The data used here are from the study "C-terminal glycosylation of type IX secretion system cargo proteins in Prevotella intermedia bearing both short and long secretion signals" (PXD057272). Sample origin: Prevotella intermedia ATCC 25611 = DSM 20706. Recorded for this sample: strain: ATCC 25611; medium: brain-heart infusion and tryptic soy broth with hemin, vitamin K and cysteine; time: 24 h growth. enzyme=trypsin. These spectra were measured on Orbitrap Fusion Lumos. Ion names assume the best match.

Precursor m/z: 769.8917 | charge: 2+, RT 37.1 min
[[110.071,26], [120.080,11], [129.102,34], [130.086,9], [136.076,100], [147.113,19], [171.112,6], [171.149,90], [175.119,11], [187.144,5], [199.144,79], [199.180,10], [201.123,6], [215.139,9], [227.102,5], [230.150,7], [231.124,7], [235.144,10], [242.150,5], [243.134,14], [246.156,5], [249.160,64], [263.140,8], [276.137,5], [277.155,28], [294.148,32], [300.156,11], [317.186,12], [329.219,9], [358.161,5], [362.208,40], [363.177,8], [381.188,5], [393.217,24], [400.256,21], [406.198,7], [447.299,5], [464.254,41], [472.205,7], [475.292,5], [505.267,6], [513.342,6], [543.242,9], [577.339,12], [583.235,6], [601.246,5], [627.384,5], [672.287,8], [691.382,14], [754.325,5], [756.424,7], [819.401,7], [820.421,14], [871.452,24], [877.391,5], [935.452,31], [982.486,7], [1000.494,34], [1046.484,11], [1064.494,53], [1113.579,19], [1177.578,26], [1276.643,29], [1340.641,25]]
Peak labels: y1 (147.11) | y2 (294.15) | y3 (393.22) | y4 (464.25) | y5 (577.34) | y6 (691.38) | y7 (820.42) | y8 (935.45) | y9 (1064.49) | y10 (1177.58) | y11 (1340.64) | b2 (199.14) | b3 (362.21) | b4 (475.29) | y1-H2O (129.10) | y1-NH3 (130.09) | y2-CH4SO (230.15) | y2-H2O (276.14) | y3-CH4SO (329.22) | y4-CH4SO (400.26) | y5-CH4SO (513.34) | y6-CH4SO (627.38) | y7-CH4SO (756.42) | y8-CH4SO (871.45) | y9-CH4SO (1000.49) | y9-H2O (1046.48) | y10-CH4SO (1113.58) | y11-CH4SO (1276.64) | a2 (171.15) | a4 (447.30) | internal AV (171.11) | internal LE-CO (215.14) | internal VY-CO (235.14) | internal LE (243.13) | internal YL-CO (249.16) | internal VY (263.14) | internal YL (277.16) | internal LED (358.16) | internal YLE (406.20) | internal DENI (472.21) | internal VYLE (505.27) | Imm-Y (136.08)
Interpretation: VVYLEDENIAVM[Oxidation]K
Confidence: 99%
Also possible: none in contention
Modifications: oxidation on M12
Chemical formula: C68H111N15O23S
Precursor error: -0.6 ppm
Explained intensity: 85%
Bonds covered: 11 of 12
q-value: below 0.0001
Protein: Glutamine--fructose-6-phosphate aminotransferase [isomerizing] (glmS, A0A1P8JKJ2)
Protein's organism: Prevotella intermedia